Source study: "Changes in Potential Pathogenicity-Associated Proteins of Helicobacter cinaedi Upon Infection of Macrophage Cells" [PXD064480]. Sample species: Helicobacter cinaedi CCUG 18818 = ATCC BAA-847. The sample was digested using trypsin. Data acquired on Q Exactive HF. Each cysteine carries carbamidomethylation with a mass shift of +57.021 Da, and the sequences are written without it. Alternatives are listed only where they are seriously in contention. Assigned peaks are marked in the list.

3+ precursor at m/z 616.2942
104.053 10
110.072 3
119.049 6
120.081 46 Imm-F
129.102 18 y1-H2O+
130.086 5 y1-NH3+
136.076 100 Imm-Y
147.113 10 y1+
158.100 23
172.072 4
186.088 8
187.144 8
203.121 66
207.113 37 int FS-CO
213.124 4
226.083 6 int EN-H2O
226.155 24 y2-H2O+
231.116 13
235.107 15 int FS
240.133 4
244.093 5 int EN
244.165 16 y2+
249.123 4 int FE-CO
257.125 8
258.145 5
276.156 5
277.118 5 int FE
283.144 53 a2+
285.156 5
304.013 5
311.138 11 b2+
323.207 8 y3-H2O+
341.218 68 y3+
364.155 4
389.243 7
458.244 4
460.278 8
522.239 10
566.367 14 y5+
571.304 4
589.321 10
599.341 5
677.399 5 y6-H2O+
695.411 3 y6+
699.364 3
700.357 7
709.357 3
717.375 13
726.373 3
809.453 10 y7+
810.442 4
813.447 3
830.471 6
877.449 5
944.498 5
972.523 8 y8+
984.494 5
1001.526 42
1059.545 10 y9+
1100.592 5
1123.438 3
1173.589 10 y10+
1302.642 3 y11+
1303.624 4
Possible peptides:
- YFSFENSYNEPKPPK [99%]
Modified residues: none | Elemental formula: C87H119N19O26 | Theoretical neutral mass: 1845.8574 Da | Matched intensity: 59% | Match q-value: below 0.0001 | Order not shown by the fragments: Y1-F2, S3-F4, P11-K12